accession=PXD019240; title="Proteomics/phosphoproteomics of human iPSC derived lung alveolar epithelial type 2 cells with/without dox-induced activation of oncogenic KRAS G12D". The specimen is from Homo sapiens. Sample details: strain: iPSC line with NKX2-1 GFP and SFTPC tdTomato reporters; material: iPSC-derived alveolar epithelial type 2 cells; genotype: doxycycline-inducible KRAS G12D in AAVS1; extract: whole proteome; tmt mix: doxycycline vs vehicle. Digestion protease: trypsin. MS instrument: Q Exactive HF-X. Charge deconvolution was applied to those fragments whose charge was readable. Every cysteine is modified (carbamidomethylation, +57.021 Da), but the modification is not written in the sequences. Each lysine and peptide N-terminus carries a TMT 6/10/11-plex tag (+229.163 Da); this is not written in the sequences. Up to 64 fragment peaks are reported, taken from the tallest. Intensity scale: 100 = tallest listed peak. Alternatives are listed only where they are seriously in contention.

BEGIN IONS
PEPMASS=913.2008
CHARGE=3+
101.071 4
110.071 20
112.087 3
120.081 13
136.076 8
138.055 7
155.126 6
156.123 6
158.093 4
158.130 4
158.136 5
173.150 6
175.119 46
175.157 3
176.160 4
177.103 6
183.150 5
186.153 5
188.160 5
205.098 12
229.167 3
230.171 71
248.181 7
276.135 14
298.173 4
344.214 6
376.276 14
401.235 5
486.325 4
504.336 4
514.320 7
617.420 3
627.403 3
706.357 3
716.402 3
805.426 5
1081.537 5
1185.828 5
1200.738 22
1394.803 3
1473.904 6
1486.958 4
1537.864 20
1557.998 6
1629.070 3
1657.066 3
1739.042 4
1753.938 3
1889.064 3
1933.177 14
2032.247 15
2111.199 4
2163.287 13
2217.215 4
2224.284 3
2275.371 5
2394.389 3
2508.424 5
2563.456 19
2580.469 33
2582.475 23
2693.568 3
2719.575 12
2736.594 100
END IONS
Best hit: NGIIKTDKVFEVMLATDR
P(correct): 99%
PTMs: only the fixed ones | Chemical formula: C114[13C]12H212N27[15N]3O34S | Theoretical neutral mass: 2736.5817 Da | Precursor mass error: -0.4 ppm | Intensity explained: 42% | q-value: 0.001 | Source protein: Protein-L-isoaspartate(D-aspartate) O-methyltransferase (PCMT1, P22061) | Taxon: Homo sapiens
What each peak is: 230.171: intact tag, 175.119: y1, 1200.738: b7, 1537.864: y11, 2032.247: b12, 1933.177: b11, 2163.287: b13, 120.081: imm F, 514.320: b3, 344.214: b1, 1557.998: b8, 1081.537: y9, 401.235: b2, 805.426: y7, 2111.199: y14, 158.093: y1-NH3, 486.325: a3, 1753.938: y13, 112.087: imm R-NH3, 1657.066: b9, 2224.284: y15, 1629.070: a9, 2394.389: y17, 627.403: b4, 706.357: y6